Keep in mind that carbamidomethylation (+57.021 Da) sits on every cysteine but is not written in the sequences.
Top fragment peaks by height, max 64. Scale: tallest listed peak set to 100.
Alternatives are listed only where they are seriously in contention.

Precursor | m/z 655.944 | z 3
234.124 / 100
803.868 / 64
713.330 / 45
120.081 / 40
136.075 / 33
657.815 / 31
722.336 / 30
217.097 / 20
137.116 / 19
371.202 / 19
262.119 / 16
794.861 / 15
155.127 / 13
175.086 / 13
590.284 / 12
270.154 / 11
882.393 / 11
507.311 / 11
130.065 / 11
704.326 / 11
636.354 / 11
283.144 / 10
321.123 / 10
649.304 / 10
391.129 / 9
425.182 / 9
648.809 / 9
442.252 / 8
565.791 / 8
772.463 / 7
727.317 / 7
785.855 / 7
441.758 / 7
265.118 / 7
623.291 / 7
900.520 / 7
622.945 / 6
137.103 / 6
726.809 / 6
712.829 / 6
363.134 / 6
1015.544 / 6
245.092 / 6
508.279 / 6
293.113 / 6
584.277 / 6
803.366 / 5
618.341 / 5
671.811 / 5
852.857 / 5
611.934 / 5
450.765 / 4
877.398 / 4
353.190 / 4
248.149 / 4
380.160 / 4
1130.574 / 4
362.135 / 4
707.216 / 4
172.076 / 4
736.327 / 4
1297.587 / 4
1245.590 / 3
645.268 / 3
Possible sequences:
1. NFYES[Phospho]DDDQK[Label:13C(6)15N(2)]EK[Label:13C(6)15N(2)]TDK[Label:13C(6)15N(2)]	0.99
Molecular formula: C60[13C]18H117N14[15N]6O36P
Theoretical neutral mass: 1964.8103 Da
Matched intensity: 63%
Source protein: AP-3 complex subunit beta-1 (AP3B1, O00203)
Taxon: Homo sapiens
Measured neutral mass: 1964.810 Da
Ions assigned:
imm(F) 120.081
imm(Y) 136.075
y1-H2O 137.116
y1 155.127
a2 234.124
b2-NH3 245.092
b2 262.119
internal YE-CO 265.118
y2 270.154
internal YE 293.113
y3-H2O 353.190
y3 371.202
b3 425.182
y7-H2O++ 441.758
y7-NH3++ 442.252
y7++ 450.765
y4 507.311
y8++ 508.279
y9++ 565.791
y5-H2O 618.341
y5 636.354
y11-H3PO4++ 657.815
y12-H3PO4++ 722.336
y6 772.463
y13-H3PO4++ 803.868
y13++ 852.857
y14-H3PO4++ 877.398
y7 900.520
y8 1015.544
y9 1130.574

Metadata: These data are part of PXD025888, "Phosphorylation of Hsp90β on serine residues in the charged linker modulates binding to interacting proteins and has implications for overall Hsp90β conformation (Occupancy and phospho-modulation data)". Material from Homo sapiens was analysed. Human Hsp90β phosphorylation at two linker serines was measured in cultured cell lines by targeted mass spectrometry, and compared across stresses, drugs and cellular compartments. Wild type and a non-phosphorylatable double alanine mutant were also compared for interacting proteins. Instrument | Orbitrap Fusion.